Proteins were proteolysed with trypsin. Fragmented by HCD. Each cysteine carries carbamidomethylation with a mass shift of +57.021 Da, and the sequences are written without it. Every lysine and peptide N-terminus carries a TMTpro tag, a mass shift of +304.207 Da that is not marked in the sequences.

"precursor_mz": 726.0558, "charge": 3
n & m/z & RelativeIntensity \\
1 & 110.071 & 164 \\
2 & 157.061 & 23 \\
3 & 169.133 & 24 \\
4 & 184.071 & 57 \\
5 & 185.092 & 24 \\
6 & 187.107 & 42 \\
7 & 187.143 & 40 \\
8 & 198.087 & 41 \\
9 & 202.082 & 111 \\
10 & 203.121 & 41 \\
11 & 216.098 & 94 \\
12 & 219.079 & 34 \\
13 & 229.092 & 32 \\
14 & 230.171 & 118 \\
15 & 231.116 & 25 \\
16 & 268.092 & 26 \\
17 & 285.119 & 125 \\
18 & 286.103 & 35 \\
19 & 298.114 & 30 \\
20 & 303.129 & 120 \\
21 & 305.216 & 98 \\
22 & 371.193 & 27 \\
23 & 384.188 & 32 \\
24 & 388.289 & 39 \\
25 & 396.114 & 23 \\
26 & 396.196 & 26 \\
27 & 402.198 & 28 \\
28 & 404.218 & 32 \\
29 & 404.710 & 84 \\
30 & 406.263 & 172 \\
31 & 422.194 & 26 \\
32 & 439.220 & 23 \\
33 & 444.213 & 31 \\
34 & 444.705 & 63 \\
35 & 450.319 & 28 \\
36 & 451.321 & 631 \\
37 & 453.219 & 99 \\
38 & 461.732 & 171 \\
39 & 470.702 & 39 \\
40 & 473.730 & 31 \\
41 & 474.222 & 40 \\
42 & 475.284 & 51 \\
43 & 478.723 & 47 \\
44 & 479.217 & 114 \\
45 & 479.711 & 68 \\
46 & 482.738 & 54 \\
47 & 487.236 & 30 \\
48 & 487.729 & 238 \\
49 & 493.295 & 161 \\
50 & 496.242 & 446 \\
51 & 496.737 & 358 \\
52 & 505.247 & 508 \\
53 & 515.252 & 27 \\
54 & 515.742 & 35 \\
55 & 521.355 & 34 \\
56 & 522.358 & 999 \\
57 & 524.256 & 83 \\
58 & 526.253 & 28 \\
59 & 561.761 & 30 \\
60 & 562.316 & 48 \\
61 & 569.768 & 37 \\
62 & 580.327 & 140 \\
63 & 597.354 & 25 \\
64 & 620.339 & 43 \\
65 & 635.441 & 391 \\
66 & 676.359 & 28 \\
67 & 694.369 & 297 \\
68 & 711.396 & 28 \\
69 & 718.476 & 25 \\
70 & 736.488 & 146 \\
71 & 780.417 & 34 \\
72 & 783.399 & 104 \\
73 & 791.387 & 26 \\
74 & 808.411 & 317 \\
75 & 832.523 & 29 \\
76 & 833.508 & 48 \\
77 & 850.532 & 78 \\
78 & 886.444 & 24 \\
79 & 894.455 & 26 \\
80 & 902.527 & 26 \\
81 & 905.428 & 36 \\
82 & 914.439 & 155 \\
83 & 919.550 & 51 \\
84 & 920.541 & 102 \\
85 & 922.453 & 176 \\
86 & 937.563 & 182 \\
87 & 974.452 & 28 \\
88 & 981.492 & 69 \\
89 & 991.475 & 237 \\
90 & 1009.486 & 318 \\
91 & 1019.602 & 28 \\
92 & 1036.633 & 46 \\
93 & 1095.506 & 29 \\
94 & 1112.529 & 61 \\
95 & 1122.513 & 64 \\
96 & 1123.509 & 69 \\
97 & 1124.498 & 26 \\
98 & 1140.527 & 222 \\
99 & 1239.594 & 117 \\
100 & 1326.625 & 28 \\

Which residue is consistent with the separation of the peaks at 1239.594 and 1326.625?
The spacing comes out at 87.031. That corresponds to serine (S), residue mass 87.032.

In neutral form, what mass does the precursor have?
2175.146 Da, which is the difference m/z − 1.00728 multiplied by 3.

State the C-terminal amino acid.
The residue is lysine (K).

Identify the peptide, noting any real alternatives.
TSSNNNSMVSNTLAK - 99%

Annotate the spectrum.
184.071 int SN-H2O; 187.107 int VS; 198.087 int NT-H2O; 202.082 int SN; 203.121 int MV-CO; 216.098 int NT; 219.079 int SM; 229.092 int NN; 231.116 int MV; 285.119 int SNT-H2O; 303.129 int SNT; 305.216 whole tag; 402.198 int VSNT; 406.263 b1; 451.321 y1; 475.284 b2-H2O; 493.295 b2; 522.358 y2; 562.316 b3-H2O; 580.327 b3; 635.441 y3; 676.359 b4-H2O; 694.369 b4; 718.476 y4-H2O; 736.488 y4; 780.417 a5; 791.387 b5-NH3; 808.411 b5; 832.523 y5-H2O; 833.508 y5-NH3; 850.532 y5; 894.455 a6; 905.428 b6-NH3; 919.550 y6-H2O; 920.541 y6-NH3; 922.453 b6; 937.563 y6; 981.492 a7; 991.475 b7-H2O; 1009.486 b7; 1019.602 y7-NH3; 1036.633 y7; 1112.529 a8; 1122.513 b8-H2O; 1123.509 b8-NH3; 1140.527 b8; 1239.594 b9; 1326.625 b10

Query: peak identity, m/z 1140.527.
m/z 1140.527 is assigned as b8, that is, the first 8 residues (TSSNNNSM), charge 1+.

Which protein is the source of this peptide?
Nibrin (NBN, O60934), residues 409 to 423.

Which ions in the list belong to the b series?
b1, b2, b3, b4, b5, b6, b7, b8, b9 and b10.